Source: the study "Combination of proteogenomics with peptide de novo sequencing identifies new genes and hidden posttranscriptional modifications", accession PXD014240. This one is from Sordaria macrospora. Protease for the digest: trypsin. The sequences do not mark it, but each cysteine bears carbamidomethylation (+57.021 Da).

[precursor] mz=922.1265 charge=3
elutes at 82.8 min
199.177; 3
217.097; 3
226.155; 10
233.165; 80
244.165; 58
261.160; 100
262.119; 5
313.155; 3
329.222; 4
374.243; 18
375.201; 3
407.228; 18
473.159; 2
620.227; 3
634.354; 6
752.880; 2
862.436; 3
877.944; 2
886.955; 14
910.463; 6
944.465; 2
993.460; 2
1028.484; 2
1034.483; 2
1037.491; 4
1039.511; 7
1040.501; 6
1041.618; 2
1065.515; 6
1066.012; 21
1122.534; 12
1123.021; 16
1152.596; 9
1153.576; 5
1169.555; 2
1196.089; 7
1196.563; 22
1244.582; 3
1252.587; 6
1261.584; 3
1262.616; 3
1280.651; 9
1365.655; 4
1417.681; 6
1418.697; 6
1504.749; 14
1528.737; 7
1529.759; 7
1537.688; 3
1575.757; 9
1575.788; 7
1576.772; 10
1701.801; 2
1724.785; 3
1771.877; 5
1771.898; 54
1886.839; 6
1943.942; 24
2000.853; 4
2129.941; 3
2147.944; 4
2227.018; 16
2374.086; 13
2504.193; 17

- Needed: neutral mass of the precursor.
  2763.358 Da, where the mass equals 3 times (m/z − 1.00728).

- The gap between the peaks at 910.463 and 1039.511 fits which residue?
  The spacing comes out at 129.048. That corresponds to glutamate (E), residue mass 129.043.

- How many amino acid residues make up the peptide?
  Length: 24 residues.

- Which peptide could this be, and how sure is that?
  FLIFNGEGDPVASHQIEFENLYPK
Confidence: 0.99

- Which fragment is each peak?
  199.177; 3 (unknown)
217.097; 3 (unknown)
226.155; 10 (y2-H2O)
233.165; 80 (a2)
244.165; 58 (y2)
261.160; 100 (b2)
262.119; 5 (FN internal)
313.155; 3 (unknown)
329.222; 4 (unknown)
374.243; 18 (b3)
375.201; 3 (IFN internal)
407.228; 18 (y3)
473.159; 2 (unknown)
620.227; 3 (unknown)
634.354; 6 (y5)
752.880; 2 (y12^2+)
862.436; 3 (unknown)
877.944; 2 (y15-NH3^2+)
886.955; 14 (unknown)
910.463; 6 (y7)
944.465; 2 (unknown)
993.460; 2 (b9)
1028.484; 2 (y18-NH3^2+)
1034.483; 2 (unknown)
1037.491; 4 (unknown)
1039.511; 7 (y8)
1040.501; 6 (unknown)
1041.618; 2 (unknown)
1065.515; 6 (y19^2+)
1066.012; 21 (b19^2+)
1122.534; 12 (y20^2+)
1123.021; 16 (b20^2+)
1152.596; 9 (y9)
1153.576; 5 (unknown)
1169.555; 2 (unknown)
1196.089; 7 (unknown)
1196.563; 22 (unknown)
1244.582; 3 (unknown)
1252.587; 6 (y22^2+)
1261.584; 3 (unknown)
1262.616; 3 (unknown)
1280.651; 9 (y10)
1365.655; 4 (unknown)
1417.681; 6 (unknown)
1418.697; 6 (unknown)
1504.749; 14 (y12)
1528.737; 7 (unknown)
1529.759; 7 (unknown)
1537.688; 3 (unknown)
1575.757; 9 (unknown)
1575.788; 7 (y13)
1576.772; 10 (unknown)
1701.801; 2 (unknown)
1724.785; 3 (unknown)
1771.877; 5 (unknown)
1771.898; 54 (y15)
1886.839; 6 (unknown)
1943.942; 24 (y17)
2000.853; 4 (unknown)
2129.941; 3 (unknown)
2147.944; 4 (unknown)
2227.018; 16 (b20-H2O)
2374.086; 13 (y21-NH3)
2504.193; 17 (y22)

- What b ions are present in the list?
  b2, b3, b9, b19 and b20.

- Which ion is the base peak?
  m/z 261.160 = b2; the first 2 residues (FL), charge 1+.

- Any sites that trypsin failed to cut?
  Count: 0.

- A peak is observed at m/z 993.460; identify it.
  Peak m/z 993.460 -> b9: the first 9 residues (FLIFNGEGD), charge 1+.